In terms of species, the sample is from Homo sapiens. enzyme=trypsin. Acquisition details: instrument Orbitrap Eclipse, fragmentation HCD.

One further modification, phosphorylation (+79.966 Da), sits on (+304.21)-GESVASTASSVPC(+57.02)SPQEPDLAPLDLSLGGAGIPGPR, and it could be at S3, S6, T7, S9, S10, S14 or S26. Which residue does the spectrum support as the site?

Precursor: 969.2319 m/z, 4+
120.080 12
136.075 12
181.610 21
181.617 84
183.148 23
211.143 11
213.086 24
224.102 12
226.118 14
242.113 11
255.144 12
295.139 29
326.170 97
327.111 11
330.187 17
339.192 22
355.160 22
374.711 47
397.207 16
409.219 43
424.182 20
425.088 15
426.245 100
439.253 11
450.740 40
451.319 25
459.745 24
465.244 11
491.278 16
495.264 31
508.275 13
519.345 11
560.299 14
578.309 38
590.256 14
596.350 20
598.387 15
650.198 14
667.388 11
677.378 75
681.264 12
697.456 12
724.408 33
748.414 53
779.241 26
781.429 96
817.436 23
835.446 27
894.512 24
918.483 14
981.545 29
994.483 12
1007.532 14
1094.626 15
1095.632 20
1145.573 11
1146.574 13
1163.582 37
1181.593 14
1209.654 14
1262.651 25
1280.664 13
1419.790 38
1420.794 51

The peptide is (+304.21)-GESVASTASSVPC(+57.02)S(+79.97)PQEPDLAPLDLSLGGAGIPGPR, with the modification on S14. The ions b10 at 1181.593 and b11 at 1280.664 fit S14 and not S10. Take b10 at 1181.593 and b11 at 1280.664: this evidence fits S14 and not S9. For b8 at 1007.532, b10 at 1181.593 and b11 at 1280.664, S14 gives a match and placement on T7 gives none.

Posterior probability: 98%
Peak assignments: {"426.245": "y4", "596.350": "y6", "667.388": "y7", "724.408": "y8", "781.429": "y9", "894.512": "y10", "981.545": "y11", "1094.626": "y12", "1209.654": "y13", "1419.790": "y15", "491.278": "b2", "578.309": "b3", "677.378": "b4", "748.414": "b5", "835.446": "b6", "1007.532": "b8", "1181.593": "b10", "1280.664": "b11", "255.144": "y2-NH3", "409.219": "y4-NH3", "560.299": "b3-H2O", "817.436": "b6-H2O", "918.483": "b7-H2O", "1163.582": "b10-H2O", "1262.651": "b11-H2O", "183.148": "int PL-CO", "211.143": "int PL", "213.086": "int PD", "226.118": "int PQ", "326.170": "int PDL", "355.160": "int PQE", "397.207": "int PDLA", "425.088": "int PC(+57.02)S(+79.97)", "439.253": "int PLDL", "650.198": "int PC(+57.02)S(+79.97)PQ", "779.241": "int PC(+57.02)S(+79.97)PQE", "1095.632": "y12 isotope", "1420.794": "y15 isotope"}